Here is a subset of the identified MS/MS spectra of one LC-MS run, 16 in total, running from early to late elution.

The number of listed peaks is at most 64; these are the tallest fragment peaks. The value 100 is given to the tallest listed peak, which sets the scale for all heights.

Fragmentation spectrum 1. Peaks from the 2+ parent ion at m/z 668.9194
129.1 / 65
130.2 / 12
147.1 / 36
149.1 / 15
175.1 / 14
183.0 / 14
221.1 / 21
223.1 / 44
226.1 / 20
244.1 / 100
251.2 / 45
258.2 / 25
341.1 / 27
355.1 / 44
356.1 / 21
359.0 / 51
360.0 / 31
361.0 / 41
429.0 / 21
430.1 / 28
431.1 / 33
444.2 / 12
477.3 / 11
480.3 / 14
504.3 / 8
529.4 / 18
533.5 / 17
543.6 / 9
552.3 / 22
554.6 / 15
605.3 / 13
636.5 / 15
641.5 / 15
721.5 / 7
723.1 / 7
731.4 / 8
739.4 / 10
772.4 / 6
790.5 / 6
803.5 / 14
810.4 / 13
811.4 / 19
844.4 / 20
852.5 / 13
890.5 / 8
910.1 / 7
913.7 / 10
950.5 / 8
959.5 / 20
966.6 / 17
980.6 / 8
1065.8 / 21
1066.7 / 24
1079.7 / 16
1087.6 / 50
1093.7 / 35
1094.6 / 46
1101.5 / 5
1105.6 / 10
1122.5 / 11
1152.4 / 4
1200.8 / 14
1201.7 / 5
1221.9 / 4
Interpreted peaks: 147.1 (y1), 244.1 (y2), 430.1 (y4), 1079.7 (y10), 258.2 (b2), 355.1 (b3), 1093.7 (b10), 129.1 (y1-H2O), 226.1 (y2-H2O), 890.5 (b8-NH3), 552.3 (a5), 966.6 (a9)
Best match: TRPKPIITSVPK
How sure: very likely

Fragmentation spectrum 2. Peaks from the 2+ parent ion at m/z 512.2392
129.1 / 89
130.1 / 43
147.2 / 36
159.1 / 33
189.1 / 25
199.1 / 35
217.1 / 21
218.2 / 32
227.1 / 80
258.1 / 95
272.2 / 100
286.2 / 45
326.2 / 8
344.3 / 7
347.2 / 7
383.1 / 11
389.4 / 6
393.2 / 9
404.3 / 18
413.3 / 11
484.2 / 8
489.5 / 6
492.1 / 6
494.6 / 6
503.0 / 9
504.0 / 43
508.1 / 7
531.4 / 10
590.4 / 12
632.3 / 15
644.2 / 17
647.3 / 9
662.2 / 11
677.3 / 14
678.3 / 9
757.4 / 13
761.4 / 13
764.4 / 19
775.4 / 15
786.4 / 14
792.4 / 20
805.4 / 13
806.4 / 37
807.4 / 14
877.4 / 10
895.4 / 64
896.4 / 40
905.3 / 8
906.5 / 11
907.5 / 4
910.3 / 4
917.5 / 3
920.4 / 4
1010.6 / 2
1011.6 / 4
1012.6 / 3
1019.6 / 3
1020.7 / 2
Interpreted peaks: 147.2 (y1), 218.2 (y2), 404.3 (y3), 590.4 (y4), 677.3 (y5), 792.4 (y6), 895.4 (y7), 347.2 (b3), 806.4 (b6), 877.4 (b7), 129.1 (y1-H2O), 775.4 (y6-NH3), 159.1 (Imm-W), 807.4 (b6 13C), 896.4 (y7 13C)
Best match: KCDSWWAK
How sure: very likely

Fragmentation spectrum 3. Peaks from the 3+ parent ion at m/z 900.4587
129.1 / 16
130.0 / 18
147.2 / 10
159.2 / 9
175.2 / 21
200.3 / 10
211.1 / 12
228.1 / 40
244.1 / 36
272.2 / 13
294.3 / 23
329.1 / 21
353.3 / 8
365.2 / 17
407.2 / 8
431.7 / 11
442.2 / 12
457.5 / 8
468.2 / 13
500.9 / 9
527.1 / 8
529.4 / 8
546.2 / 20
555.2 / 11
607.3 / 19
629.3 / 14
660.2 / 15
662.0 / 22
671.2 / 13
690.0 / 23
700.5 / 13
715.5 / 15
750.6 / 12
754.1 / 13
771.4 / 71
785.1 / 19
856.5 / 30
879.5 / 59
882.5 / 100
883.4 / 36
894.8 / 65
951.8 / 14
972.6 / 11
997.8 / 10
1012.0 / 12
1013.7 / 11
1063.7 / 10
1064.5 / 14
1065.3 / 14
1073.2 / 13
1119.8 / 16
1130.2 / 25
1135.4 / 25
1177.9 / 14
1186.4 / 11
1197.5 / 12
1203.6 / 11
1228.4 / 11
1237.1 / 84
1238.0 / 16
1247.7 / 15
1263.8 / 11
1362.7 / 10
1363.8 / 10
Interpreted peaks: 147.2 (y1), 294.3 (y2), 365.2 (y3), 972.6 (y8), 1119.8 (y9), 1247.7 (y10), 1362.7 (y11), 750.6 (y12²⁺), 500.9 (y12³⁺), 951.8 (y15²⁺), 1073.2 (y17²⁺), 1186.4 (y19²⁺), 1237.1 (y20²⁺), 228.1 (b2), 329.1 (b3), 442.2 (b4), 555.2 (b5), 468.2 (b8²⁺), 1063.7 (b9), 1203.6 (b20²⁺), 129.1 (y1-H2O), 130.0 (y1-NH3), 211.1 (b2-NH3), 1013.7 (b17-H2O²⁺), 200.3 (a2), 527.1 (a5), 894.8 (precursor-H2O³⁺), 1363.8 (y11 13C)
Best match: VQTLLQDHKHHDKFTNTYQAFK
How sure: near certain

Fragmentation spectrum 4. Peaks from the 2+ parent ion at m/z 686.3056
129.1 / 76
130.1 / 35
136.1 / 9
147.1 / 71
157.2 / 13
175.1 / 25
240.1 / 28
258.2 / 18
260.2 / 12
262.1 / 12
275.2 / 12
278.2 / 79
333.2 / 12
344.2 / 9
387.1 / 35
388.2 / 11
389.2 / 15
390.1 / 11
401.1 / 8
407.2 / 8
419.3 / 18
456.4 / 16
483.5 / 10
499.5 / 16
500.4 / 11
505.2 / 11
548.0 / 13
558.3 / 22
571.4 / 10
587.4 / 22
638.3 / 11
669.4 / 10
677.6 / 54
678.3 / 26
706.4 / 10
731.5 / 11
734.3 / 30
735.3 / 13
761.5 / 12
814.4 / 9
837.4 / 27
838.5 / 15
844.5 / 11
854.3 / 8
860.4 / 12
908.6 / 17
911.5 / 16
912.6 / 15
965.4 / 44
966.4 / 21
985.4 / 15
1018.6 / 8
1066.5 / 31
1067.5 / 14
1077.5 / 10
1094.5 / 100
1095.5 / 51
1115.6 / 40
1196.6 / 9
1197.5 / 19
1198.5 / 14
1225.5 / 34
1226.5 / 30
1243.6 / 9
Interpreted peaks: 147.1 (y1), 278.2 (y2), 407.2 (y3), 638.3 (y5), 985.4 (y8), 387.1 (b3), 587.4 (b5), 734.3 (b6), 837.4 (b7), 965.4 (b8), 1094.5 (b9), 1225.5 (b10), 260.2 (y2-H2O), 389.2 (y3-H2O), 1077.5 (b9-NH3), 129.1 (a1), 706.4 (a6), 1197.5 (y10-H2O or a10), 677.6 (precursor-H2O²⁺), 388.2 (b3 13C), 735.3 (b6 13C), 838.5 (b7 13C), 966.4 (b8 13C), 1095.5 (b9 13C), 1226.5 (b10 13C)
Best match: RDDLSFCQEMK
How sure: very likely

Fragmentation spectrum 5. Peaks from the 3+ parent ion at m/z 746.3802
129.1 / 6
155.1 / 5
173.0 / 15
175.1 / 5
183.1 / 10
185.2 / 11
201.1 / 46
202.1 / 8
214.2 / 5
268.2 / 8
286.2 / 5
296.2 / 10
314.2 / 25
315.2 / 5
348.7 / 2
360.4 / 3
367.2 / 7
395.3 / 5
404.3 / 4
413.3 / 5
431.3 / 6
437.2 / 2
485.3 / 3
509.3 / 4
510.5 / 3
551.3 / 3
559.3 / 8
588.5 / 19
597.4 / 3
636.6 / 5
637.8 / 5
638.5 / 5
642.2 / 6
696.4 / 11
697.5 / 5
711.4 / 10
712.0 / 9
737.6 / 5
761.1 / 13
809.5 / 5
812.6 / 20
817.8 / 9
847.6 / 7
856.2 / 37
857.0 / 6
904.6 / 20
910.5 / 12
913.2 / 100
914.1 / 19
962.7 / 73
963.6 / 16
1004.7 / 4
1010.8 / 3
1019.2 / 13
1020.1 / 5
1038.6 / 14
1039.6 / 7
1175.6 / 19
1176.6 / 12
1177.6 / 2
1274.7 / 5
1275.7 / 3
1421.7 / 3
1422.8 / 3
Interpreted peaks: 175.1 (y1), 360.4 (y3), 431.3 (y4), 559.3 (y5), 696.4 (y6), 348.7 (y6²⁺), 809.5 (y7), 910.5 (y8), 1038.6 (y9), 1175.6 (y10), 588.5 (y10²⁺), 1274.7 (y11), 1421.7 (y12), 711.4 (y12²⁺), 761.1 (y13²⁺), 812.6 (y14²⁺), 856.2 (y15²⁺), 913.2 (y16²⁺), 962.7 (y17²⁺), 1019.2 (y18²⁺), 201.1 (b2), 314.2 (b3), 183.1 (b2-H2O), 296.2 (b3-H2O), 395.3 (b4-H2O), 509.3 (b5-H2O), 597.4 (b6-NH3), 173.0 (a2), 286.2 (a3), 697.5 (y6 13C), 1039.6 (y9 13C), 1176.6 (y10 13C), 1275.7 (y11 13C), 1422.8 (y12 13C)
Best match: EAIVNSCVFVHQTLHQANAR
How sure: very likely

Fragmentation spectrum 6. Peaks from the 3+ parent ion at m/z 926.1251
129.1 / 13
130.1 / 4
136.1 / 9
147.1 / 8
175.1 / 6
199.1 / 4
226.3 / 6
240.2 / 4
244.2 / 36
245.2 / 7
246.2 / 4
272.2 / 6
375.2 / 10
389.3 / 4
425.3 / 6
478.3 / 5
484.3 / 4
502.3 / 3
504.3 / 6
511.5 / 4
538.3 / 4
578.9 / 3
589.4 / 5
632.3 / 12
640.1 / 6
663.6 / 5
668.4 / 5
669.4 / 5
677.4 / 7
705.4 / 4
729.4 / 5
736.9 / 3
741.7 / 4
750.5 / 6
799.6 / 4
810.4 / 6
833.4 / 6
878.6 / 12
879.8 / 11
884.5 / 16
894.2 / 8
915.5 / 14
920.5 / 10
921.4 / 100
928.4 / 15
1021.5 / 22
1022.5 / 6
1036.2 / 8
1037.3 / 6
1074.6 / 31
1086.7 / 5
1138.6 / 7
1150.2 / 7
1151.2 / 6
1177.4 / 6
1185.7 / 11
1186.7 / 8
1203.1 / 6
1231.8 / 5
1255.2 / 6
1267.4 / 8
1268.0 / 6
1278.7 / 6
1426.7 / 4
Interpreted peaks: 147.1 (y1), 244.2 (y2), 478.3 (y4), 1021.5 (y9), 511.5 (y9²⁺), 729.4 (y14²⁺), 1203.1 (y24²⁺), 1231.8 (y25²⁺), 833.4 (b8), 1074.6 (b11), 1177.4 (b12), 1036.2 (b22²⁺), 1150.2 (b24²⁺), 1185.7 (b25²⁺), 129.1 (y1-H2O), 389.3 (y3-H2O), 915.5 (b9-NH3), 878.6 (b19²⁺ or y18-H2O²⁺), 920.5 (precursor-H2O³⁺), 136.1 (Imm-Y), 1022.5 (y9 13C)
Best match: KEGGQYGLVAACAAGGQGHAMIVEAYPK
How sure: very likely

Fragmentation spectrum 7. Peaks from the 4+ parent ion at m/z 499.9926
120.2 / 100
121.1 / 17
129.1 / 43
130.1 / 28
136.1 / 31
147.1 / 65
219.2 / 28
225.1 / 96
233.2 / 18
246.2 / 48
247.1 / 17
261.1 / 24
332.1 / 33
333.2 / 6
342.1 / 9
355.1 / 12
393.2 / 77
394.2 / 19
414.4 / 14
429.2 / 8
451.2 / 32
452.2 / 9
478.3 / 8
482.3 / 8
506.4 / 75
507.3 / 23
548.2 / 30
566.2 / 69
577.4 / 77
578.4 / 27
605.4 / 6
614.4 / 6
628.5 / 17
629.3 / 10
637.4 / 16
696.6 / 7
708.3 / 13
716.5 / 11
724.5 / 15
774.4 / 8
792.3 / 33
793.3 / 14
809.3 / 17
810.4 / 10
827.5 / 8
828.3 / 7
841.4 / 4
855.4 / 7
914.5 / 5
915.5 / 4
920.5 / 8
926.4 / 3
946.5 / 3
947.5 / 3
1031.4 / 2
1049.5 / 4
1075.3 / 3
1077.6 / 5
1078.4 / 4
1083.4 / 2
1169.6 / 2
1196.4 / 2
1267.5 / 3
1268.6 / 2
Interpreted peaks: 147.1 (y1), 246.2 (y2), 393.2 (y3), 506.4 (y4), 577.4 (y5), 724.5 (y6), 827.5 (y7), 414.4 (y7²⁺), 914.5 (y8), 1077.6 (y9), 716.5 (y12²⁺), 225.1 (b2), 451.2 (b4), 566.2 (b5), 332.1 (b6²⁺), 792.3 (b7), 920.5 (b8), 1083.4 (b9), 637.4 (b11²⁺), 129.1 (y1-H2O), 809.3 (y7-H2O), 548.2 (b5-H2O), 628.5 (b11-H2O²⁺), 774.4 (y13²⁺ or b7-H2O), 120.2 (Imm-F), 136.1 (Imm-Y), 394.2 (y3 13C), 452.2 (b4 13C), 507.3 (y4 13C), 578.4 (y5 13C), 793.3 (b7 13C), 1078.4 (y9 13C)
Best match: HSPEDPEKYSCFALFVK
How sure: very likely

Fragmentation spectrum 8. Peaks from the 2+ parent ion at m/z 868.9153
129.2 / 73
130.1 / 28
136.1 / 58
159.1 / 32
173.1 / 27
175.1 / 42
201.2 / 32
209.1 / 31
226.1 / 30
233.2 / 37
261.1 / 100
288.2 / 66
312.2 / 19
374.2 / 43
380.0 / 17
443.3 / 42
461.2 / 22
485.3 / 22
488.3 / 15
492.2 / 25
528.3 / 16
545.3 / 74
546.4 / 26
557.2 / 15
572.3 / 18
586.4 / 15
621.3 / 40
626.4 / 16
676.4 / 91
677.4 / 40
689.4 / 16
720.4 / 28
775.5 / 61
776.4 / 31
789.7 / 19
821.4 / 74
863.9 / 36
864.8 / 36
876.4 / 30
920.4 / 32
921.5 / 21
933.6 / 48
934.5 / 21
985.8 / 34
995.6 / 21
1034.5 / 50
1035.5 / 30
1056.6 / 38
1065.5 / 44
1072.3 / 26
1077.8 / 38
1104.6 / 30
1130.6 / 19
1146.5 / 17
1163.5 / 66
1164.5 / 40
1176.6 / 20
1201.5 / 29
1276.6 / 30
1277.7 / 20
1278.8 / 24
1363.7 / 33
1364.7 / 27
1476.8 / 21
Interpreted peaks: 492.2 (y5), 621.3 (y6), 720.4 (y7), 821.4 (y8), 920.4 (y9), 1034.5 (y10), 1163.5 (y11), 1276.6 (y12), 1363.7 (y13), 1476.8 (y14), 261.1 (b2), 374.2 (b3), 461.2 (b4), 129.2 (y1-H2O), 1146.5 (y11-NH3), 443.3 (b4-H2O), 557.2 (b5-NH3), 233.2 (a2), 921.5 (y9 13C), 1035.5 (y10 13C), 1164.5 (y11 13C), 1277.7 (y12 13C), 1364.7 (y13 13C)
Best match: MELSLENVTVEGNACK
How sure: very likely

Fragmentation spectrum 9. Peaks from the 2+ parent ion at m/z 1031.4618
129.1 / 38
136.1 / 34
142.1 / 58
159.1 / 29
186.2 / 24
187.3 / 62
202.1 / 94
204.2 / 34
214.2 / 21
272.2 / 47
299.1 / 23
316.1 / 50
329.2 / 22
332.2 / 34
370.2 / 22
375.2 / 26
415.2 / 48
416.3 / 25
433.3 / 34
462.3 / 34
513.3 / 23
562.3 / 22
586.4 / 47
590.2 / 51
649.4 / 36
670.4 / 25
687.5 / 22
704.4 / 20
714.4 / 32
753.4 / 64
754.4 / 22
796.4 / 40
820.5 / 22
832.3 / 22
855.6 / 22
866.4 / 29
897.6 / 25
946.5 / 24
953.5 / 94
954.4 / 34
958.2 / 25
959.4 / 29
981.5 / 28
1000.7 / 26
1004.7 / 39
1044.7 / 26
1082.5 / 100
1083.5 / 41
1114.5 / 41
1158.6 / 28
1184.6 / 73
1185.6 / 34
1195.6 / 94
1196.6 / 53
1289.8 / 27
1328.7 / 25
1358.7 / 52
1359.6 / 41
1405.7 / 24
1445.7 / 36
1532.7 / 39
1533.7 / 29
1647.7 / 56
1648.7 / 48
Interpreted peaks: 272.2 (y2), 375.2 (y3), 462.3 (y4), 590.2 (y5), 753.4 (y6), 866.4 (y7), 953.5 (y8), 1082.5 (y9), 1195.6 (y10), 1358.7 (y11), 1445.7 (y12), 1532.7 (y13), 1647.7 (y14), 202.1 (b2), 316.1 (b3), 415.2 (b4), 704.4 (b7), 299.1 (b3-NH3), 513.3 (b5-NH3), 136.1 (Imm-Y), 754.4 (y6 13C), 954.4 (y8 13C), 1083.5 (y9 13C), 1359.6 (y11 13C), 1533.7 (y13 13C), 1648.7 (y14 13C)
Best match: NSNVDSSYLESLYQSCPR
How sure: very likely

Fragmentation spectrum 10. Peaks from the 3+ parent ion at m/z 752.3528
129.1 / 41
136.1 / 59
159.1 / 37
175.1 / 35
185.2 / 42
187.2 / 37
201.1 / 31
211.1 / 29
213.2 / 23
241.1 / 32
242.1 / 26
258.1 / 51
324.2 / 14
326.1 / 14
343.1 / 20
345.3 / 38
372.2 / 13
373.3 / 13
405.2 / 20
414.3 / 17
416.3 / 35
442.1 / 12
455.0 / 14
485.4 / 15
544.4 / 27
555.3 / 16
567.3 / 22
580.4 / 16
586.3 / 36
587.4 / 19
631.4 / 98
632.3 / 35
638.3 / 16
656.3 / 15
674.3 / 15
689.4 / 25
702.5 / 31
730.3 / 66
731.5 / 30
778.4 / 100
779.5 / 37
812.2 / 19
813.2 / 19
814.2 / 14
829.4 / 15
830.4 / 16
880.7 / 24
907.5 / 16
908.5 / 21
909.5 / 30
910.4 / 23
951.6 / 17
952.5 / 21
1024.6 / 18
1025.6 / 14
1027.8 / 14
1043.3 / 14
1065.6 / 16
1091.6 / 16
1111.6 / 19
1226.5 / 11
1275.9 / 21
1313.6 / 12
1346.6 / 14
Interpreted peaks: 175.1 (y1), 345.3 (y3), 416.3 (y4), 544.4 (y5), 631.4 (y6), 778.4 (y7), 909.5 (y8), 1024.6 (y9), 1111.6 (y10), 1226.5 (y11), 1313.6 (y12), 185.2 (b2), 555.3 (b5), 829.4 (b8), 1346.6 (b13), 674.3 (b13²⁺), 813.2 (b15²⁺), 730.3 (b14-H2O²⁺), 632.3 (y6 13C), 779.5 (y7 13C), 910.4 (y8 13C), 1025.6 (y9 13C)
Best match: AILQENGCLSDSDMFSQAGLR
How sure: very likely

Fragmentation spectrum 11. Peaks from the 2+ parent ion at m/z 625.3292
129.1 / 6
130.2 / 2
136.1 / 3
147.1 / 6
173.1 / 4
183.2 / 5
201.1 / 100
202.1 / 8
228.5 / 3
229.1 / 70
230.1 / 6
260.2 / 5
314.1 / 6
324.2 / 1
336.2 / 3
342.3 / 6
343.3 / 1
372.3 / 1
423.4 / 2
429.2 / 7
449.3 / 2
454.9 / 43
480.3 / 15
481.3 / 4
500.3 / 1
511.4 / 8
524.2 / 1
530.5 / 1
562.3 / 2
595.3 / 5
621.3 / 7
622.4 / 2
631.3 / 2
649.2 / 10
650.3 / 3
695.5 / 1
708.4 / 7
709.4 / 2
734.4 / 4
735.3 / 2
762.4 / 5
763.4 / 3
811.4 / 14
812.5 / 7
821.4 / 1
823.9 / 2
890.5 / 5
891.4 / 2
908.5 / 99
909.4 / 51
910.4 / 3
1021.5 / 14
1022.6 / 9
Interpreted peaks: 147.1 (y1), 260.2 (y2), 423.4 (y3), 480.3 (y4), 595.3 (y5), 708.4 (y6), 811.4 (y7), 908.5 (y8), 454.9 (y8²⁺), 1021.5 (y9), 511.4 (y9²⁺), 229.1 (b2), 342.3 (b3), 129.1 (y1-H2O), 890.5 (y8-H2O), 201.1 (a2), 314.1 (a3), 136.1 (Imm-Y), 481.3 (y4 13C), 709.4 (y6 13C), 812.5 (y7 13C), 909.4 (y8 13C), 1022.6 (y9 13C)
Best match: DILPCLDGYLK
How sure: very likely

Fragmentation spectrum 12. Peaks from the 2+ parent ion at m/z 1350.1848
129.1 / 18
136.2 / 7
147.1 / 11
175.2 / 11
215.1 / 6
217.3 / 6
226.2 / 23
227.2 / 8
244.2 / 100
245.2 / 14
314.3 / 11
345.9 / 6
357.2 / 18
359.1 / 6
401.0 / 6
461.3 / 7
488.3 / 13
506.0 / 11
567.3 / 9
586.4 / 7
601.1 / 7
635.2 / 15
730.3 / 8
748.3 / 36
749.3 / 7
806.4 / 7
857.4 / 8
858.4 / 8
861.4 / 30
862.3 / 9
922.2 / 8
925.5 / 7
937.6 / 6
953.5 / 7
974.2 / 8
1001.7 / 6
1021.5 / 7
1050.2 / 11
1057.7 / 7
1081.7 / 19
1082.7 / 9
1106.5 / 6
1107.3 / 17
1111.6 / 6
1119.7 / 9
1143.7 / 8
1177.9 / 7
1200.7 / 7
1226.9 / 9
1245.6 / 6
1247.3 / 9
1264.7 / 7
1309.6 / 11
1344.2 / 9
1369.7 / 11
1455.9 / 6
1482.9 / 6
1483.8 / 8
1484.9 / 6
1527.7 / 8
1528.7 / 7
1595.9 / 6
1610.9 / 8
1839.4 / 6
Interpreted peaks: 147.1 (y1), 244.2 (y2), 357.2 (y3), 488.3 (y4), 925.5 (y8), 1081.7 (y9), 1309.6 (y11), 1610.9 (y14), 806.4 (y14²⁺), 217.3 (b2), 461.3 (b4), 748.3 (b7), 861.4 (b8), 974.2 (b9), 1050.2 (b19²⁺), 1106.5 (b20²⁺), 129.1 (y1-H2O), 226.2 (y2-H2O), 601.1 (b6-H2O), 730.3 (b7-H2O), 749.3 (b7 13C), 862.3 (b8 13C), 1082.7 (y9 13C)
Best match: ICEDSAEILDSDVLDRPLNIMIPK
How sure: very likely

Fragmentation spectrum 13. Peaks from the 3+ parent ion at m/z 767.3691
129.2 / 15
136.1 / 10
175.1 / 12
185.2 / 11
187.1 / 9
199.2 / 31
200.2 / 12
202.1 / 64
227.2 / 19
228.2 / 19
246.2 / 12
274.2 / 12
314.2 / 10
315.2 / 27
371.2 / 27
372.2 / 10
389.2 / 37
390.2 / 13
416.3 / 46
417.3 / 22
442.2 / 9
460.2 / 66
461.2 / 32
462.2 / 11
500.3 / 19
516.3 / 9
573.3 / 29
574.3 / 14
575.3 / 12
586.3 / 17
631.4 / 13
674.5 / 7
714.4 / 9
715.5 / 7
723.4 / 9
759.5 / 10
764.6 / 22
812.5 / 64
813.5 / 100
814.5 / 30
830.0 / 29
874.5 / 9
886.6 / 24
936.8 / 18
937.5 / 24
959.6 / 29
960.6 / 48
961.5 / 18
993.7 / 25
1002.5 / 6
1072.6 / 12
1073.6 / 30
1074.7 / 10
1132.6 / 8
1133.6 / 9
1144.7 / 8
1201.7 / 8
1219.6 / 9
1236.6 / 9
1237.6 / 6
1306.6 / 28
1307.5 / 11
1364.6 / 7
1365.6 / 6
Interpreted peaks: 175.1 (y1), 274.2 (y2), 500.3 (y4), 631.4 (y5), 759.5 (y6), 874.5 (y7), 1002.5 (y8), 1133.6 (y9), 1236.6 (y10), 1364.6 (y11), 764.6 (y12²⁺), 830.0 (y13²⁺), 886.6 (y14²⁺), 936.8 (y15²⁺), 993.7 (y16²⁺), 202.1 (b2), 315.2 (b3), 1219.6 (y10-NH3), 185.2 (b2-NH3), 136.1 (Imm-Y), 1237.6 (y10 13C), 1365.6 (y11 13C)
Best match: SNILTLMYQCMQDKMPEVR
How sure: very likely

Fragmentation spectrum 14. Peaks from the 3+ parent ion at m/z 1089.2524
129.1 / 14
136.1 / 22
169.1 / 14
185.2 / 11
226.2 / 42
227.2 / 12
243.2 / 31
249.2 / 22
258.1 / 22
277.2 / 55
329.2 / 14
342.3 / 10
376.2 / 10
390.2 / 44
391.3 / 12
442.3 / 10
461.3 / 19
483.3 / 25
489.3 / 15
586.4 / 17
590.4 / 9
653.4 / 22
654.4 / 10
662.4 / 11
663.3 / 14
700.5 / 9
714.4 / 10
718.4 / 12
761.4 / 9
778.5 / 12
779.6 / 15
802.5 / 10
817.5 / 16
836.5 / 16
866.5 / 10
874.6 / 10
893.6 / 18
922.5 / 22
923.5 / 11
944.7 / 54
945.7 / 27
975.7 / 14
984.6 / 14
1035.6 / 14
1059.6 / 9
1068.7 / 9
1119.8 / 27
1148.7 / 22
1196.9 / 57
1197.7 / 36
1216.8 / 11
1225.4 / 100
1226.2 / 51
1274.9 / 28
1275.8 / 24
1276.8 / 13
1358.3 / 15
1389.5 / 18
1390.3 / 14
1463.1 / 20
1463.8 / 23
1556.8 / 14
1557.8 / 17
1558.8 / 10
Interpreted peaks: 258.1 (y3), 483.3 (y5), 653.4 (y7), 922.5 (y10), 1035.6 (y11), 1148.7 (y12), 1556.8 (y16), 836.5 (y17²⁺), 1119.8 (y22²⁺), 1196.9 (y24²⁺), 1225.4 (y25²⁺), 1274.9 (y26²⁺), 1389.5 (y28²⁺), 277.2 (b2), 390.2 (b3), 489.3 (b4), 590.4 (b5), 718.4 (b6), 817.5 (b7), 874.6 (b8), 1059.6 (b20²⁺), 700.5 (b6-H2O), 249.2 (a2), 461.3 (a4), 136.1 (Imm-Y), 391.3 (b3 13C), 654.4 (y7 13C), 923.5 (y10 13C)
Best match: YIIVTQVGPGPQILDDPCAHLLGPDGLPKPAA
How sure: very likely

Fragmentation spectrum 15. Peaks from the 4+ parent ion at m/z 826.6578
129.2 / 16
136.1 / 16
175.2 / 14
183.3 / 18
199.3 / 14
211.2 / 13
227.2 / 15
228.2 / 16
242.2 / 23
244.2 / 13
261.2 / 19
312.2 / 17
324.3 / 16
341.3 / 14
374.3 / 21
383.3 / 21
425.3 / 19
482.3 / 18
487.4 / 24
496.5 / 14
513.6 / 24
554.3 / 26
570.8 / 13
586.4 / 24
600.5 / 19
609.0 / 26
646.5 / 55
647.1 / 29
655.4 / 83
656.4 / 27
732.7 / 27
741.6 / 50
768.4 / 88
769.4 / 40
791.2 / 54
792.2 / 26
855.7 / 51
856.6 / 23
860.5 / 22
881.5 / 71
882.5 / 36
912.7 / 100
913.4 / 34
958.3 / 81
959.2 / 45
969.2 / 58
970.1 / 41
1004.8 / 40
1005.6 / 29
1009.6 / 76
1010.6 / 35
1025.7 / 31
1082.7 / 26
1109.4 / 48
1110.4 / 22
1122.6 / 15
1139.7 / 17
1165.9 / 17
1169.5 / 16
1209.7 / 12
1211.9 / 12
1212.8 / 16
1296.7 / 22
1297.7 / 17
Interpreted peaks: 425.3 (y3), 554.3 (y4), 655.4 (y5), 768.4 (y6), 881.5 (y7), 1009.6 (y8), 1122.6 (y9), 1209.7 (y10), 1296.7 (y11), 312.2 (b3), 383.3 (b4), 482.3 (b5), 1169.5 (b11), 741.6 (b14²⁺), 791.2 (b15²⁺), 855.7 (b16²⁺), 570.8 (b16³⁺), 912.7 (b17²⁺), 609.0 (b17³⁺), 969.2 (b18²⁺), 646.5 (b18³⁺), 1004.8 (b19²⁺), 1082.7 (b21-H2O²⁺), 175.2 (y1 or b2), 656.4 (y5 13C), 769.4 (y6 13C), 882.5 (y7 13C), 1010.6 (y8 13C), 1297.7 (y11 13C)
Best match: SSHAVELACRDPSQVENLASSLQLITECFR
How sure: very likely

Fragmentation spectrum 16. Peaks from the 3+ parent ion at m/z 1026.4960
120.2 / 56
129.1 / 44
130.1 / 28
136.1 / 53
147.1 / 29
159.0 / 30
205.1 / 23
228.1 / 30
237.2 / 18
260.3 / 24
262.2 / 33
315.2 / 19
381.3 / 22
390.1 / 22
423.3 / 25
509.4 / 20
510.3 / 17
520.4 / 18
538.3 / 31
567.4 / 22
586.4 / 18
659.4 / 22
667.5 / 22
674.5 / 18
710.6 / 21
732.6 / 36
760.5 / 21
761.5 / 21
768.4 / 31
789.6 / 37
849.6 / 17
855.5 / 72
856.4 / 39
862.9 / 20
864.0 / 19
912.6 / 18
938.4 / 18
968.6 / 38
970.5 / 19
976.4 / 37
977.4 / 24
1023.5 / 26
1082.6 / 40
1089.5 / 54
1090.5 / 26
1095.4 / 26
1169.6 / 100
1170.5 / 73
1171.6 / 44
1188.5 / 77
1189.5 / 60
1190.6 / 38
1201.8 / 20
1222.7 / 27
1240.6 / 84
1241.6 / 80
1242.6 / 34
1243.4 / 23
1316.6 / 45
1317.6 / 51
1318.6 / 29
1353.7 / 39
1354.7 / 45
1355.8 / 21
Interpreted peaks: 147.1 (y1), 260.3 (y2), 423.3 (y3), 538.3 (y4), 768.4 (y6), 855.5 (y7), 968.6 (y8), 1082.6 (y9), 1169.6 (y10), 1240.6 (y11), 1353.7 (y12), 520.4 (b4), 976.4 (b8), 1089.5 (b9), 1188.5 (b10), 1316.6 (b11), 732.6 (b12²⁺), 789.6 (b14²⁺), 862.9 (b15²⁺), 129.1 (y1-H2O), 120.2 (Imm-F), 136.1 (Imm-Y), 856.4 (y7 13C), 977.4 (b8 13C), 1090.5 (b9 13C), 1170.5 (y10 13C), 1189.5 (b10 13C), 1241.6 (y11 13C)
Best match: LYDQCHDTLVQFGGFLASNLSTEDYIK
How sure: very likely

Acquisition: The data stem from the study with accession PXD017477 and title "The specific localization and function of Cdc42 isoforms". Species sampled: Homo sapiens. The study asks whether the two splice isoforms of CDC42, the ubiquitous (CDC42u) and the brain isoform (CDC42b), bind different partners. GFP-tagged constitutively active forms of each isoform, and a GFP-only control, were expressed in HEK cells and pulled down with GFP-Trap beads. Co-precipitated proteins were identified by LC-MS/MS with 4 replicates per condition. Sample conditions: strain: HEK; material: cell lysate; extract: GFP-Trap immunoprecipitation, on-bead trypsin/LysC digest; time: 2 days after transfection. Proteins were proteolysed with trypsin. Mass spectrometer: Orbitrap Fusion. Fragmentation method: HCD. Fragment m/z values are accurate only to about 0.5.